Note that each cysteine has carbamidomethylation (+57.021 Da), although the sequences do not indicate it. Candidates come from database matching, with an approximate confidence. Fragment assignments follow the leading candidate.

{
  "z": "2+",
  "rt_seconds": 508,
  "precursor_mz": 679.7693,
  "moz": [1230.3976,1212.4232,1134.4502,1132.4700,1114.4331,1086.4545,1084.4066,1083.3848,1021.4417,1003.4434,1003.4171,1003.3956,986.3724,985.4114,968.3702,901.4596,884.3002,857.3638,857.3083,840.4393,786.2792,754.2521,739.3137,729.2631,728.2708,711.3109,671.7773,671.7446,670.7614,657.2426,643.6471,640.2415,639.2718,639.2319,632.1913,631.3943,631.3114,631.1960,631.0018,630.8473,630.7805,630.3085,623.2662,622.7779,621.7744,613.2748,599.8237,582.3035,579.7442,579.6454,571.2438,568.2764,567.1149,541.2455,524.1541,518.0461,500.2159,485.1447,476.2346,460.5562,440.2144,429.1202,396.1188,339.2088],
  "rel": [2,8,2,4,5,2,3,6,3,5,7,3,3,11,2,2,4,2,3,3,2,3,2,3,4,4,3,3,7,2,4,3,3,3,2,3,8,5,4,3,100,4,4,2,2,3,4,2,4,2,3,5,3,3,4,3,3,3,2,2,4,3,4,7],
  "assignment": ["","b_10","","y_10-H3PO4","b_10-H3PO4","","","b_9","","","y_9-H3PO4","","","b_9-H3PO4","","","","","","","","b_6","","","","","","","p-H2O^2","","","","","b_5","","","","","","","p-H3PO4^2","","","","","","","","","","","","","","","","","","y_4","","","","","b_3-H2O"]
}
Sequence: KEVS(+79.97)DDEAEEK
Probability correct: 0.99
Lower-ranked matches: n/a
Formula: C51H84N13O28P
Monoisotopic mass: 1357.5286 Da
Bond coverage: 5 of 10
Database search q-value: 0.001
Protein's organism: Homo sapiens
Neutral mass: 1357.524 Da
Stretches of unproven order: K1-D5, A8-E9

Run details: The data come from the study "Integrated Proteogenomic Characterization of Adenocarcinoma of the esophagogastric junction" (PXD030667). Origin (species): Homo sapiens. Enzyme: trypsin. Spectra were acquired on autoflex.